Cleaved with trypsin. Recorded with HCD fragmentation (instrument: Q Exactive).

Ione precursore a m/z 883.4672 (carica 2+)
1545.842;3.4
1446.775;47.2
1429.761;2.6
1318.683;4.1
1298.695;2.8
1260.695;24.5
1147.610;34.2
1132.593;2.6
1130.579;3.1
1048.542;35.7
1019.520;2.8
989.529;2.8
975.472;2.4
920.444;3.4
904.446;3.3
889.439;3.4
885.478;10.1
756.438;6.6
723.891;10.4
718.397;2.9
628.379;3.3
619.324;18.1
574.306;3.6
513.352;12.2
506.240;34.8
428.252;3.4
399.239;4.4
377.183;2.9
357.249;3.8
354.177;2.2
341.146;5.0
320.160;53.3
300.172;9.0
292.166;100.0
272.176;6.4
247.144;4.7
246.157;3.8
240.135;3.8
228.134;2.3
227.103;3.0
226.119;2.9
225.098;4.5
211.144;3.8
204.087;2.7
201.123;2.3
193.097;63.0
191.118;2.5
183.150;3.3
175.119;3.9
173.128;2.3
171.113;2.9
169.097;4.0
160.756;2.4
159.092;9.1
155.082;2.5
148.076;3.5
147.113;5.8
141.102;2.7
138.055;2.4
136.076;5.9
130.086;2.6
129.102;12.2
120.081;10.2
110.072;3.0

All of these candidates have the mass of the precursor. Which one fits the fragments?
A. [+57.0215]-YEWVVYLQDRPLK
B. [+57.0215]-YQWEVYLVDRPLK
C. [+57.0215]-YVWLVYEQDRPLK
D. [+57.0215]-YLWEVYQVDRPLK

Option C, [+57.0215]-YVWLVYEQDRPLK. b and y ions with a match: 6 for A, 5 for B, 17 for C and 6 for D.

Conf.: good
Assigned peaks: a2 292.166, a1 193.097, b2 320.160, y11 1446.775, y8 1048.542, b3 506.240, y9 1147.610, y10 1260.695, b4 619.324, y4 513.352, y1-H2O 129.102, y11^2+ 723.891, y7 885.478, imm. W 159.092, internal WL 300.172, y6 756.438, internal WL-CO 272.176, imm. Y 136.076, y1 147.113, internal VWL 399.239, internal PL 211.144, y3 357.249, y9^2+ 574.306, y12 1545.842, internal PL-CO 183.150, y5 628.379, y9-NH3 1130.579, b5 718.397, y1-NH3 130.086